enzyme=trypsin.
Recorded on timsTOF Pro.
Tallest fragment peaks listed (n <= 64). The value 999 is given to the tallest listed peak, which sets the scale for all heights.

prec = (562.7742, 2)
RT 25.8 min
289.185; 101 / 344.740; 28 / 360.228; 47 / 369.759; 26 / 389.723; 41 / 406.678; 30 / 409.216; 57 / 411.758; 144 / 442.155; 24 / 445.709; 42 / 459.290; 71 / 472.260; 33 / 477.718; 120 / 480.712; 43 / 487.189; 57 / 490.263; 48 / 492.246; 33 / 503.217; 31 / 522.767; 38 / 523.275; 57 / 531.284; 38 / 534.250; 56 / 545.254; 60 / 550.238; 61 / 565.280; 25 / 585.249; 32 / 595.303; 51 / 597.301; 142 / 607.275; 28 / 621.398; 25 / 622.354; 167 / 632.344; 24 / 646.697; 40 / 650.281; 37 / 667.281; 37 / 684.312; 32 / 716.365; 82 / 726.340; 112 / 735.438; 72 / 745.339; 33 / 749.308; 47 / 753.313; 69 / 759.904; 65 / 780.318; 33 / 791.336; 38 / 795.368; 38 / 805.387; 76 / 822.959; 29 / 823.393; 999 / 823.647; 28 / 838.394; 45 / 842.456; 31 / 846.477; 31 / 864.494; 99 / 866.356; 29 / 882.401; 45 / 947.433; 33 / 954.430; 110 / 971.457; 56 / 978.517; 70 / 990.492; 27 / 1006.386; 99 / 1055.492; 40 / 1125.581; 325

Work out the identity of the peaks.
y3+ = 409.216; y5+ = 597.301; y6+ = 726.340; y7+ = 823.393; y8+ = 954.430; y8++ = 477.718; y7-H2O+ = 805.387

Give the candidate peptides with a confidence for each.
1. AVMPESTYAR: 0.99

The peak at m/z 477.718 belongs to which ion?
mz=477.718; ion=y8++; description=the last 8 residues (MPESTYAR), charge 2+

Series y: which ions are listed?
y3, y5, y6, y7 and y8.